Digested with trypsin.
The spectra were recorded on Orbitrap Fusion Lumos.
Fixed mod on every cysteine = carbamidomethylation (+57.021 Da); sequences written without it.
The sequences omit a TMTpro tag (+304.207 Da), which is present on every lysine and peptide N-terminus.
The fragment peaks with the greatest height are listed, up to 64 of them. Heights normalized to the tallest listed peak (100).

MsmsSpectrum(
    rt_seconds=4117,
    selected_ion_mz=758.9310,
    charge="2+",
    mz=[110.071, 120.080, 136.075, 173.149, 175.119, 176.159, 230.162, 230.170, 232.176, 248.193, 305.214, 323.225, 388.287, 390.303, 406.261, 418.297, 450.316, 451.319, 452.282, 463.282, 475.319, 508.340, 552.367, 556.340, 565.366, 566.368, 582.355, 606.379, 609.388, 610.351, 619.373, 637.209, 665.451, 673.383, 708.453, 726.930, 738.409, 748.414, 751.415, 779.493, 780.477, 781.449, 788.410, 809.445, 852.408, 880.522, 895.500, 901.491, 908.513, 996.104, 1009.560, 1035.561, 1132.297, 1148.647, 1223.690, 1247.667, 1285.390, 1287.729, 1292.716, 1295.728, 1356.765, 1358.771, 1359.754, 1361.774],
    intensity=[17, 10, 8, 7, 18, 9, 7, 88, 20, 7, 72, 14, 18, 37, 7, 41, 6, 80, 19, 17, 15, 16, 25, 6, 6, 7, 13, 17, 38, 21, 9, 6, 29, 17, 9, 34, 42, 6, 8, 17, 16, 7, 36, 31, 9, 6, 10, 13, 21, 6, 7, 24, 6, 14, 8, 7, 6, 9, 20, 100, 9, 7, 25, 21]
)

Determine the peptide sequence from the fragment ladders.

The 2+ precursor at m/z 758.9310 corresponds to a neutral mass of 1515.847 Da.

Beginning at water plus a proton (19.018), read the y ions from the C-terminus:
y1 451.319: +432.301 = K(+304.21)
y2 552.367: +101.048 = T
y3 665.451: +113.084 = L/I
y4 780.477: +115.026 = D
y5 895.500: +115.023 = D
From: last y ion; to: whole peptide (MH+); difference: 621.35 = an unread stretch

For the b series, read from the N-terminus and start from a proton (1.007):
b1 418.297: +417.290 = L/I with the terminal +304.21
b2 475.319: +57.022 = G
b? 852.408: +377.089 = an unread stretch
End of the b ladder to MH+ - H2O: 646.44 = an unread stretch

From b 475.319, y 895.500 and the neutral mass: 147.04 = M(+15.99)

Assigned peptide LGM[Oxidation]DDLTK, theoretical mass 1515.846 Da. Telling L from I takes more than these masses.

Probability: 99%
Peak labels: 451.319 (y1 +K), 552.367 (y2 +T), 665.451 (y3 +L), 780.477 (y4 +D), 895.500 (y5 +D), 418.297 (b1 +L), 475.319 (b2 +G), 852.408 (b5 +M[Oxidation]DD), 1035.561 (y7-64), 673.383 (b4-64), 788.410 (b5-64), 901.491 (b6-64), 390.303 (a1), 726.930 (precursor-64^2), 305.214 (whole tag)